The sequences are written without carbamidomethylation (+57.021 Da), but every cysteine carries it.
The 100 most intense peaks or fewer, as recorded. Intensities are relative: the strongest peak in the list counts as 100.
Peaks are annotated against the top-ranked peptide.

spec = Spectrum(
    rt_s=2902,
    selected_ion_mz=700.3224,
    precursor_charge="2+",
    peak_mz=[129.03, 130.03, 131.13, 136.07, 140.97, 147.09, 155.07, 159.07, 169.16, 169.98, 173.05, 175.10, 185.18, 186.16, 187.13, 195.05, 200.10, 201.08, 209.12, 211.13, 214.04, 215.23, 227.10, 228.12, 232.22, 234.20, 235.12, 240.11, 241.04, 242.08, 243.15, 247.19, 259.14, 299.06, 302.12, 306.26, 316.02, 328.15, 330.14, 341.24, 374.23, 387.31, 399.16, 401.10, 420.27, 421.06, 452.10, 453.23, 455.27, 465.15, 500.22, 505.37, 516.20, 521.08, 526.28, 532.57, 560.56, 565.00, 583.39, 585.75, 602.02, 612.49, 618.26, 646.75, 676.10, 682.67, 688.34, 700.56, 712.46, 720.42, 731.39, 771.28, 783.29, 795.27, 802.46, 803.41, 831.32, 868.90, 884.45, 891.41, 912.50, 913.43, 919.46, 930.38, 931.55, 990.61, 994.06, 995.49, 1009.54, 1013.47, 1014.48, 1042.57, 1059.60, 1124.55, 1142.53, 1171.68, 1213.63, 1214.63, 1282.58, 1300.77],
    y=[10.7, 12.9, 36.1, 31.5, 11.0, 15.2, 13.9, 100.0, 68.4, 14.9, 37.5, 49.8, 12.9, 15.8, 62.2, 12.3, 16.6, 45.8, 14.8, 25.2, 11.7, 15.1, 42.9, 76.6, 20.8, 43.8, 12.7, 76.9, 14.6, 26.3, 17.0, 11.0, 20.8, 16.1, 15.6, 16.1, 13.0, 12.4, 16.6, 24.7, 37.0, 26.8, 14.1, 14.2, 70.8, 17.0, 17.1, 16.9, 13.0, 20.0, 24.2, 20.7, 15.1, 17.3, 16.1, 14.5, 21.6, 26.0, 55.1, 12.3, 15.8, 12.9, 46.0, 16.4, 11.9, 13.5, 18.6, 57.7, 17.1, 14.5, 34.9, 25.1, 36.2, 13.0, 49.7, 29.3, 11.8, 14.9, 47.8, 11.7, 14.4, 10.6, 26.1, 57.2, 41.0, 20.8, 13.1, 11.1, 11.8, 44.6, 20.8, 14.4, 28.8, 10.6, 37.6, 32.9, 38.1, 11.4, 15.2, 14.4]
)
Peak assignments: 136.07 Y immonium | 147.09 y1 | 169.16 b2-H2O | 187.13 b2 | 234.20 y2 | 240.11 b3-H2O | 387.31 b4 | 420.27 y3 | 516.20 b5 | 583.39 y4 | 688.34 b7 | 712.46 y5 | 783.29 y6 | 884.45 y7 | 995.49 y8-H2O | 1013.47 y8 | 1014.48 y8 M+1 | 1124.55 y9-H2O | 1142.53 y9 | 1213.63 y10 | 1214.63 y10 M+1 | 1282.58 y11-H2O
Peptide: VSAEETAEYWSK (99%)
Modifications: none
Precursor mass error: -0.1 ppm
Intensity explained: 30%
Protein match: Pyridoxine/pyridoxamine 5'-phosphate oxidase (pdxH, A0R420)
Position in protein: 136-147
Neutral mass: 1398.630 Da

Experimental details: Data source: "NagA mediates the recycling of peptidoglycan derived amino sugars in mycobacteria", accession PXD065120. The sample comes from Mycolicibacterium smegmatis. Experimental condition: material: whole cells; medium: Middlebrook 7H9; time: mid-exponential phase (OD600 0.8); genotype: nagA deletion mutant. Proteolytic enzyme: trypsin. The peptides were measured on Orbitrap Fusion. The fragment scans are low resolution (about ±0.5 m/z).